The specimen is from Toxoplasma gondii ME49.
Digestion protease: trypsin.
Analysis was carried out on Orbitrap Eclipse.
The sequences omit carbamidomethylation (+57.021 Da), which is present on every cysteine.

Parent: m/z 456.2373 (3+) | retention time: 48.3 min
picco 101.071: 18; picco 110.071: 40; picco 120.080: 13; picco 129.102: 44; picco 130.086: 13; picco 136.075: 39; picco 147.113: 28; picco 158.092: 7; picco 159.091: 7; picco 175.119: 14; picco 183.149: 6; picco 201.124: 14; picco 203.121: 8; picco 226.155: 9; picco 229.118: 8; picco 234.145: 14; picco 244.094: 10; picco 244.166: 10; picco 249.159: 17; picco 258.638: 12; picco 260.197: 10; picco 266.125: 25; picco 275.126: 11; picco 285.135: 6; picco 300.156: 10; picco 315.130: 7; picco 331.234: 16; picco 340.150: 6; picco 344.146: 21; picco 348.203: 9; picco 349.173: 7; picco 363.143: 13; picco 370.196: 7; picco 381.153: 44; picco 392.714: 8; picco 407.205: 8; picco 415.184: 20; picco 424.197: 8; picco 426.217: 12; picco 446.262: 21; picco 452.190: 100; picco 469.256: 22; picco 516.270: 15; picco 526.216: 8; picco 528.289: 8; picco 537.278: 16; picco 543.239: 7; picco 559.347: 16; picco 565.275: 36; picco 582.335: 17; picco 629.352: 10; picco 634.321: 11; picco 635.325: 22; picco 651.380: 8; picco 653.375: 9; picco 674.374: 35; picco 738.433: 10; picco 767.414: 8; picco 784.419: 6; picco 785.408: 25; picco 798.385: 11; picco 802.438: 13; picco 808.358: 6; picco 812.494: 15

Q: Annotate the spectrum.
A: 147.113 -> y1 +K | 260.197 -> y2 +I | 331.234 -> y3 +A | 446.262 -> y4 +D | 559.347 -> y5 +I | 674.374 -> y6 +D | 802.438 -> y7 +Q | 266.125 -> b2 +HQ | 381.153 -> b3 +D | 452.190 -> b4 +A | 565.275 -> b5 +L | 808.358 -> b7 +QD | 129.102 -> y1-H2O | 130.086 -> y1-NH3 | 784.419 -> y7-H2O | 785.408 -> y7-NH3 | 392.714 -> y7-H2O++ | 363.143 -> b3-H2O | 424.197 -> a4 | 537.278 -> a5 | 201.124 -> internal DI-CO | 229.118 -> internal DI | 244.094 -> internal QD | 300.156 -> internal DAL | 315.130 -> internal QDA | 344.146 -> internal DID | 415.184 -> internal DIDA | 101.071 -> Q immonium | 110.071 -> H immonium

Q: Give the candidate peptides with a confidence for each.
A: HQDALQDIDAIK
Posterior probability: 0.99
Alternative assignments: none

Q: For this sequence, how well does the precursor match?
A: Theoretical m/z = 456.2369, thus error = +0.9 ppm.

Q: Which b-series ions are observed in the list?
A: b2, b3, b4, b5 and b7.